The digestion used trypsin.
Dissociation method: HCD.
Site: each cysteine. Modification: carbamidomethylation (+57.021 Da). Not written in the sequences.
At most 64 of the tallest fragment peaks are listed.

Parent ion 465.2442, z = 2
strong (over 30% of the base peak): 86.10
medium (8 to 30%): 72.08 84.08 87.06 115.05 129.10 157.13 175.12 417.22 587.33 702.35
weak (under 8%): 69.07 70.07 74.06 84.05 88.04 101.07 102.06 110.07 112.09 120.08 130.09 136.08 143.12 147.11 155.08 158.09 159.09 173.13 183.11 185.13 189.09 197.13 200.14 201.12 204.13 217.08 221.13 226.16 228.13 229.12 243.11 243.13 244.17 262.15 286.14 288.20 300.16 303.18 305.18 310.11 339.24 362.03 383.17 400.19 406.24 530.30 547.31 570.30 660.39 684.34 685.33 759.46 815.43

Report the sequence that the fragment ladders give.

For precursor m/z 465.2442 and charge 2+: neutral mass 928.474 Da.

The y ions, taken from the C-terminus, build up from water plus a proton (19.018):
y1 175.12: +156.10 = R
y2 303.18: +128.06 = Q
y3 417.22: +114.04 = N
y4 530.30: +113.08 = L/I
y5 587.33: +57.03 = G
y6 702.35: +115.02 = D
y7 815.43: +113.08 = L/I
From the end of the y ladder to the whole peptide (MH+): 114.05 = tentatively N, or G + G

We read the b series from the N-terminus, starting from a proton (1.007):
b? 115.05: +114.04 = tentatively N, or G + G
b? 228.13: +113.08 = L/I

Combined: [114.04]LDGLNQR. These steps give only the mass of each gap. I and L are not distinguished.

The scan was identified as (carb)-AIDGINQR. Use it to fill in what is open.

The gap of 114.04 is (carb)-A, calculated 114.043.
Calculated mass 928.473 Da; observed 928.474 Da.

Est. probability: 99%
Assigned peaks: 84.05 is imm Q-NH3; 86.10 is imm L/I; 87.06 is a1; 88.04 is imm D; 101.07 is imm Q; 112.09 is imm R-NH3; 115.05 is b1; 158.09 is y1-NH3; 175.12 is y1; 200.14 is a2; 201.12 is ID-CO internal; 228.13 is b2; 229.12 is ID internal; 243.11 is NQ internal; 303.18 is y2; 400.19 is y3-NH3; 417.22 is y3; 530.30 is y4; 570.30 is y5-NH3; 587.33 is y5; 684.34 is y6-H2O; 702.35 is y6; 815.43 is y7